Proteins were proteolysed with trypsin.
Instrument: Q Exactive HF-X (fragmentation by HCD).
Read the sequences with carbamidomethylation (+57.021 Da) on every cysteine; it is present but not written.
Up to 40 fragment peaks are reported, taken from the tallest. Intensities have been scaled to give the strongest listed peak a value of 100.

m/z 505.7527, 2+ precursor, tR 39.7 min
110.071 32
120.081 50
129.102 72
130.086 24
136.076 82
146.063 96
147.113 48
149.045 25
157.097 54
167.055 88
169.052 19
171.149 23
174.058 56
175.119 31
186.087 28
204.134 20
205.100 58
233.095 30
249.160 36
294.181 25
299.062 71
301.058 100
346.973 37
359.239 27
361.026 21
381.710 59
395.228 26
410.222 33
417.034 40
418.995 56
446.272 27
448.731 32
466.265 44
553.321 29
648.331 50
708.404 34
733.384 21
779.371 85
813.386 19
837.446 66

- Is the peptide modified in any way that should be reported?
  Yes, acetylation on the N-terminus and a diglycine remnant of ubiquitin on K3.

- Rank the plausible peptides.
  {"(ac)-MEK(gg)ATFK": "99%"}

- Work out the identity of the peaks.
  immonium F	120.081
y1-18	129.102
y1-17	130.086
a1	146.063
y1	147.113
b1	174.058
y2	294.181
y3	395.228
y6-18^2+	410.222
y4	466.265
y5	708.404
y6	837.446

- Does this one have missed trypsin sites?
  None.

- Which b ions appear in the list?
  b1.

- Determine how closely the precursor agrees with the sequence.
  theoretical_mz=505.7524; error=+0.6 ppm.

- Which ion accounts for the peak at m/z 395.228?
  Identity of m/z 395.228: y3 - the last 3 residues (TFK), charge 1+.